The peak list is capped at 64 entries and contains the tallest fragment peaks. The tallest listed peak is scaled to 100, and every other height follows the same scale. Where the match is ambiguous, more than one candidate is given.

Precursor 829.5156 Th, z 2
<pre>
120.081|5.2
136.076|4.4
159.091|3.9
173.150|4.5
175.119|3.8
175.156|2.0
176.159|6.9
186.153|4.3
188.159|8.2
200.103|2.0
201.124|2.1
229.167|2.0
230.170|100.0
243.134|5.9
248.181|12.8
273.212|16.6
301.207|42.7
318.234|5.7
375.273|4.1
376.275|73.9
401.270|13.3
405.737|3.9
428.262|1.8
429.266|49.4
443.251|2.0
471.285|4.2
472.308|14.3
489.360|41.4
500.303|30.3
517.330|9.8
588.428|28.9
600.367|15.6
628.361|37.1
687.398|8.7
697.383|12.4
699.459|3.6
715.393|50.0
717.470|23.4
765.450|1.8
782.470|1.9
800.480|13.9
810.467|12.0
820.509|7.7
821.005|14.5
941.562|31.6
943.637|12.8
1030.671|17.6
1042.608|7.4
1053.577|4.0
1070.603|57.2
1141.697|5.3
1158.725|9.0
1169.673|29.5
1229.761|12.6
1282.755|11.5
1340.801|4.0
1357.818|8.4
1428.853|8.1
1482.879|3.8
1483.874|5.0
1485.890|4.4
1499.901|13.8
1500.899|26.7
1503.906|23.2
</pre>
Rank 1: [+229.1629]-AQAQSILEVLK[+229.1629]
Confidence: high
Also possible: n/a
Error: -0.8 ppm
Intensity explained: 81%
Bond coverage: 9 of 10
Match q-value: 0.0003
Organism: Homo sapiens
Measured neutral mass: 1657.017 Da
Order not shown by the fragments: none
Annotation: internal QA 200.103, internal SI 201.124, whole tag 230.170, internal LE 243.134, a1 273.212, b1 301.207, y1 376.275, a2 401.270, b2 429.266, internal SILE 443.251, a3 472.308, y2 489.360, b3 500.303, y3 588.428, a4 600.367, b4 628.361, a5 687.398, b5-H2O 697.383, y4-H2O 699.459, b5 715.393, y4 717.470, b6-H2O 810.467, prec-H2O 2+ 820.509, prec-NH3 2+ 821.005, b7 941.562, y6 943.637, y7 1030.671, a8 1042.608, b8-NH3 1053.577, b8 1070.603, y8-NH3 1141.697, y8 1158.725, b9 1169.673, y9 1229.761, b10 1282.755, y10-NH3 1340.801, y10 1357.818

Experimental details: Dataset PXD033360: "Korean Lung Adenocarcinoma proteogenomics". The sample was taken from Homo sapiens. Recorded for this sample: material: lung tissue; clinical group: never-smoker lung adenocarcinoma without EGFR or ALK alteration; extract: tryptic peptides, high-pH reversed-phase fraction, global proteome; fraction: 15. Proteins were subjected to digestion with trypsin. How were the spectra acquired? On Q Exactive, using HCD.